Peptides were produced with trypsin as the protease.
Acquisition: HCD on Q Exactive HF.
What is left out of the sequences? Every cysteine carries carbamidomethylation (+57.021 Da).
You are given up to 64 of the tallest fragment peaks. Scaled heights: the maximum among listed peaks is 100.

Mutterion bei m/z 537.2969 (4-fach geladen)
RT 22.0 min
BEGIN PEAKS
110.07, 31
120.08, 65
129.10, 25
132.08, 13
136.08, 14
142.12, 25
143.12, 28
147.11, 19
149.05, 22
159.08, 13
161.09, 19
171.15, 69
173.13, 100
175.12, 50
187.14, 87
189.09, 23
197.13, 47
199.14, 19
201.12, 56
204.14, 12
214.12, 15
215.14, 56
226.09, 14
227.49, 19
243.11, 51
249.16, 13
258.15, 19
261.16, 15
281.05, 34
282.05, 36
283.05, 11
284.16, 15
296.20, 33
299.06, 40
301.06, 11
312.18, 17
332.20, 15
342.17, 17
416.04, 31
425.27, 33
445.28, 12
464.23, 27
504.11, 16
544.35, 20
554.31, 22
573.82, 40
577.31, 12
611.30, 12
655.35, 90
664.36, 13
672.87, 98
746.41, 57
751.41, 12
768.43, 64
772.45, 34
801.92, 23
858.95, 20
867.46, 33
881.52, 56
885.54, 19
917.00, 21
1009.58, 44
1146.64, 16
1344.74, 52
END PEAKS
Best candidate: ITVVNQFPTHQIITELHR 0.99
PTMs: none; Molecular formula: C97H156N28O27; Calculated monoisotopic mass: 2145.1695 Da; Precursor error: -5.1 ppm; Measured neutral mass: 2145.158 Da; Residues whose order the peaks leave open: I1-T2, N5-F7, P8-T9
Assignments: immonium H = 110.07 | immonium F = 120.08 | int VV-CO = 171.15 | int TV-CO = 173.13 | y1 = 175.12 | a2 = 187.14 | b2-H2O = 197.13 | int VV = 199.14 | int TV = 201.12 | b2 = 215.14 | int NQ = 243.11 | b3-H2O = 296.20 | y2 = 312.18 | int VNQ = 342.17 | y3 = 425.27 | int PTHQ = 464.23 | y4 = 554.31 | y9++ = 573.82 | int PTHQI = 577.31 | y5 = 655.35 | y11-NH3++ = 664.36 | y11++ = 672.87 | b13++ = 746.41 | y6-NH3 = 751.41 | y6 = 768.43 | y13-NH3++ = 801.92 | y14-NH3++ = 858.95 | y14++ = 867.46 | y7 = 881.52 | y15++ = 917.00 | y8 = 1009.58 | y9 = 1146.64 | y11 = 1344.74